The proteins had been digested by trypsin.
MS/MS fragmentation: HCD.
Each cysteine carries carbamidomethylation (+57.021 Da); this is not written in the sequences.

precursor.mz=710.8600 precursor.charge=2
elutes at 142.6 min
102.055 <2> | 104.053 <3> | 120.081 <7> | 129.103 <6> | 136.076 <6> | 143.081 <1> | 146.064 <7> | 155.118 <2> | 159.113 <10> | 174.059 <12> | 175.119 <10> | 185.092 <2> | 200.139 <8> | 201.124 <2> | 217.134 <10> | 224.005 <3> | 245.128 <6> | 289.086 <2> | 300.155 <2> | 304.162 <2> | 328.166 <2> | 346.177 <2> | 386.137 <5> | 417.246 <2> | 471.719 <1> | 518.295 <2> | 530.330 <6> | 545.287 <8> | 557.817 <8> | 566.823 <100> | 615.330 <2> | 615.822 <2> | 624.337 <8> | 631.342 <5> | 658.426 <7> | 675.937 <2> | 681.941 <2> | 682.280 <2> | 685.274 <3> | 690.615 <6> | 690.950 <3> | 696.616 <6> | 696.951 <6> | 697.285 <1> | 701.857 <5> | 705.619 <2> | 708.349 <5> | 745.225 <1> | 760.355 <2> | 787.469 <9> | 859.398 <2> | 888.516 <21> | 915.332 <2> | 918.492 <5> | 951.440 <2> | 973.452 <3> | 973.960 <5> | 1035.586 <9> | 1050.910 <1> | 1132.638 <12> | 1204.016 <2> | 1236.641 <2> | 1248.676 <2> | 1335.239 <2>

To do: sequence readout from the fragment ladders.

Precursor at m/z 710.8600 and 2+, hence neutral mass 1419.705 Da.

We read the y series from the C-terminus, starting from water plus a proton (19.018):
y1 175.119: +156.101 = R
y2 304.162: +129.043 = E
y3 417.246: +113.084 = L/I
y4 530.330: +113.084 = L/I
y5 658.426: +128.096 = K
y6 787.469: +129.043 = E
y7 888.516: +101.047 = T
y8 1035.586: +147.070 = F
y9 1132.638: +97.052 = P
The gap from the last y ion to the whole peptide (MH+) is 288.07, which corresponds to possibly C(+57.02) + Q (order not shown)

b ladder (N-terminus first), start = proton (1.007):
b1 174.059: +173.052 = M with the terminal +42.01
b2 289.086: +115.027 = D
b3 386.137: +97.051 = P

Answer: the peptide is [+42.0106]-MDPFTEKLLER, with calculated mass 1419.707 Da. The masses do not tell L from I, so that choice is not read from the ladders.

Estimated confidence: 0.99
Ion assignments:
Imm-E 102.055
Imm-M 104.053
Imm-F 120.081
a1+ 146.064
b1+ 174.059
y1+ 175.119
int. PF-CO 217.134
int. PF 245.128
b2+ 289.086
y2+ 304.162
int. PFT-H2O 328.166
int. PFT 346.177
b3+ 386.137
y3+ 417.246
y8++ 518.295
y4+ 530.330
y9-H2O++ 557.817
y9++ 566.823
y10-H2O++ 615.330
y10-NH3++ 615.822
y10++ 624.337
y5+ 658.426
precursor-H2O++ 701.857
y6+ 787.469
y7+ 888.516
y8+ 1035.586
y9+ 1132.638